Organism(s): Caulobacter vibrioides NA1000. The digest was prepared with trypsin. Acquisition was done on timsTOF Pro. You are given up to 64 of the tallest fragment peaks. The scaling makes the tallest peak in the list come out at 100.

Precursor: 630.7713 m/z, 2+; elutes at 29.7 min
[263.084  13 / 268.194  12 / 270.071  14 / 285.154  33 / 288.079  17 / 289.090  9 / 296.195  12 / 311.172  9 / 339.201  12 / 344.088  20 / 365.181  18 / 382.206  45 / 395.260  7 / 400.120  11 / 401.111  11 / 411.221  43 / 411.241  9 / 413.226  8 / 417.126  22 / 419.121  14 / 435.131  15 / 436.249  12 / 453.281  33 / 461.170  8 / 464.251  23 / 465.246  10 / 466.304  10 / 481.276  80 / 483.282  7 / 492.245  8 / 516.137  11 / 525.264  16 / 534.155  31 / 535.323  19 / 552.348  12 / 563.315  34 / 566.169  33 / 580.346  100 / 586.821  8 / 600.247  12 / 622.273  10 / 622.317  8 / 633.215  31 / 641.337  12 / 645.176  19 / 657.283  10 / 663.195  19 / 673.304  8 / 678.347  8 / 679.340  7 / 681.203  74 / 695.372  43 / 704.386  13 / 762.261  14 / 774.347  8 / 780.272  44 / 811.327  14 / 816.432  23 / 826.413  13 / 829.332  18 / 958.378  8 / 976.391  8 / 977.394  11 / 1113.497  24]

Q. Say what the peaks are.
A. {"580.346": "b6", "481.276": "b5", "681.203": "y6", "382.206": "b4", "780.272": "y7", "695.372": "b7", "411.221": "int. PVVD", "563.315": "b6-NH3", "453.281": "a5", "566.169": "y5", "285.154": "b3", "1113.497": "b11", "464.251": "b5-NH3", "417.126": "y4-H2O", "663.195": "y6-H2O", "365.181": "b4-NH3", "435.131": "y4", "419.121": "int. DMDG", "762.261": "y7-H2O", "263.084": "y2", "826.413": "b8", "552.348": "a6", "296.195": "int. PVV", "311.172": "int. NPV", "461.170": "int. VDMD", "976.391": "y9", "678.347": "b7-NH3", "958.378": "y9-H2O"}

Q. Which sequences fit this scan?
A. VANPVVDMDGDE (99%)

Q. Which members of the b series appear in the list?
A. b3, b4, b5, b6, b7, b8 and b11.